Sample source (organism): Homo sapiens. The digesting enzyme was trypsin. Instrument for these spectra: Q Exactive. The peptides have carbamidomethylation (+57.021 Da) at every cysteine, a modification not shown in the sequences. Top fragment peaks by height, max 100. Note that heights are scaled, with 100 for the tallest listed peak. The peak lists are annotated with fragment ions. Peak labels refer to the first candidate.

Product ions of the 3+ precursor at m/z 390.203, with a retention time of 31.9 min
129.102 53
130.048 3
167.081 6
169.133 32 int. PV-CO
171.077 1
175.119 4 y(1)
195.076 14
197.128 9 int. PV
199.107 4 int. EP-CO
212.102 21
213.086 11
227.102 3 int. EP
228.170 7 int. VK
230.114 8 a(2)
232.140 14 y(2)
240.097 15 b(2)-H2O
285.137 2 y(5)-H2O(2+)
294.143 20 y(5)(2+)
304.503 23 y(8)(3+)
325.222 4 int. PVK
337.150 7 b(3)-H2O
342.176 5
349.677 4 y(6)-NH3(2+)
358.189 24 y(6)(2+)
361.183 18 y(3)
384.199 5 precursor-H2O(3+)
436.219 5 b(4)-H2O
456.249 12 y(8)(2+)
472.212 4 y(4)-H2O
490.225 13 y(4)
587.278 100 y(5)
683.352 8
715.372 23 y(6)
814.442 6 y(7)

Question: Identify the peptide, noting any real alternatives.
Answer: QEPVKPEEGR
Confidence: secure, 99%
Could also be: nothing close